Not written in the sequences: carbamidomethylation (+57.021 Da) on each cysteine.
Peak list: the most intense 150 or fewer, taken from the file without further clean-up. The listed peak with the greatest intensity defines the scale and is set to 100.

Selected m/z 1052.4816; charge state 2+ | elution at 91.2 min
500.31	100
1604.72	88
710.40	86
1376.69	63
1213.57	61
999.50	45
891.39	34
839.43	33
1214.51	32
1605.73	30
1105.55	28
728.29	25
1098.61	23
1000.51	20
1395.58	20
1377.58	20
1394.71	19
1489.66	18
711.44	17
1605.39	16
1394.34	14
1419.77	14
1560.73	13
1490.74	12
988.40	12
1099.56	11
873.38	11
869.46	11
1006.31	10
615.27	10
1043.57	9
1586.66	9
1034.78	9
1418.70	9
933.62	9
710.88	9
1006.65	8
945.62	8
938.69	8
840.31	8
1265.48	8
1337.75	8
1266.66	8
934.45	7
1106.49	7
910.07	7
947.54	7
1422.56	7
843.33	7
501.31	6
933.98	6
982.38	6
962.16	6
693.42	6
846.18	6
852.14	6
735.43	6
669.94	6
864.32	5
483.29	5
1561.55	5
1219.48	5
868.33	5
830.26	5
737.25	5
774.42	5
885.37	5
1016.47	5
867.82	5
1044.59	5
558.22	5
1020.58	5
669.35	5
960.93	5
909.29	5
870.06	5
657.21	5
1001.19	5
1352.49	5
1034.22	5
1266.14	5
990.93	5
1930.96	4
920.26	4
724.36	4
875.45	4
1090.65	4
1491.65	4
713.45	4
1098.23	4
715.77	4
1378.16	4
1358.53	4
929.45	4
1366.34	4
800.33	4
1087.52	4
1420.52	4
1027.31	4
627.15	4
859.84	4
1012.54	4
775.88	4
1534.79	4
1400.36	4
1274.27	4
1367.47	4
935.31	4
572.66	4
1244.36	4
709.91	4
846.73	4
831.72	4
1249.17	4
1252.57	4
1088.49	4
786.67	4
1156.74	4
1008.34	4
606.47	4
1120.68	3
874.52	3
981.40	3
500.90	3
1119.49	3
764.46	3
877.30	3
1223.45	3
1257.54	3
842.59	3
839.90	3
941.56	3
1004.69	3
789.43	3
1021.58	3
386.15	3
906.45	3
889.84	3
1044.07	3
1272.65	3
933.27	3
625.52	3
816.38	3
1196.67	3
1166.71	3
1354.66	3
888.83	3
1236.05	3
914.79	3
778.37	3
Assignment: GLDEEALYDVCEPLPNNR
Confidence: confident
Mods: only the fixed ones
Formula: C89H138N24O33S
Precursor mass error: -4.4 ppm
Cleavages seen: 10 of 17
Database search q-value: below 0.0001
Species: Prymnesium parvum
Assigned peaks: y4 at 500.31, y6 at 710.40, y7 at 839.43, y8 at 999.50, y9 at 1098.61, y10 at 1213.57, y11 at 1376.69, y12 at 1489.66, y13 at 1560.73, b6 at 615.27, b7 at 728.29, b8 at 891.39, b9 at 1006.31, b10 at 1105.55, b11 at 1265.48, b12 at 1394.71, b13 at 1491.65, b14 at 1604.72, y3-NH3 at 386.15, b8-H2O at 873.38, b9-H2O at 988.40, b10-H2O at 1087.52, b14-H2O at 1586.66, prec-H2O++ at 1043.57, b8-H2O 13C at 874.52, y8 13C at 1000.51, b10-H2O 13C at 1088.49, y9 13C at 1099.56, b10 13C at 1106.49, y10 13C at 1214.51, y11 13C at 1377.58, b12 13C at 1395.58, y12 13C at 1490.74, y13 13C at 1561.55

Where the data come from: The sample was sourced from Prymnesium parvum. Sample conditions: strain: 12B1; material: lyophilized cell pellet; extract: tryptic peptides (urea/SDS lysate). The proteins had been digested by trypsin. Fragment spectra were generated by CID and measured on Orbitrap Fusion. The fragment scans are low resolution (about ±0.5 m/z).